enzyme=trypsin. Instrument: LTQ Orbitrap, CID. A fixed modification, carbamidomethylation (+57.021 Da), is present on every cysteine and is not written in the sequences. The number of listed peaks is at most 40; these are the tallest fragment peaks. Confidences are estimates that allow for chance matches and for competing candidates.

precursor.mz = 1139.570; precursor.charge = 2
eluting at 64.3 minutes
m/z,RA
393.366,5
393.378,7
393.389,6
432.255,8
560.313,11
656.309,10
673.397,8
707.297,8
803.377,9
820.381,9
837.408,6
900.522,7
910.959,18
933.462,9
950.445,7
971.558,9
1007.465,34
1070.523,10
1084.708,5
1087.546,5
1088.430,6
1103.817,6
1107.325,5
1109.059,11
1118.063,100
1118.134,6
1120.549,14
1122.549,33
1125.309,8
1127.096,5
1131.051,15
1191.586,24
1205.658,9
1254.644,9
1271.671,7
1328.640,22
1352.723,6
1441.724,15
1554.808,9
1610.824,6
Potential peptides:
#1 (carb)-ATIEHEILHALGFFHEQSR (0.75)
Precursor neutral mass: 2277.125 Da
What each peak is: 656.309 y5 | 803.377 y6 | 837.408 b7 | 910.959 y15^2 | 950.445 y7 | 1007.465 y8 | 1087.546 b9 | 1120.549 y9 | 1131.051 precursor-NH3^2 | 1191.586 y10 | 1271.671 b11 | 1328.640 y11 | 1441.724 y12 | 1554.808 y13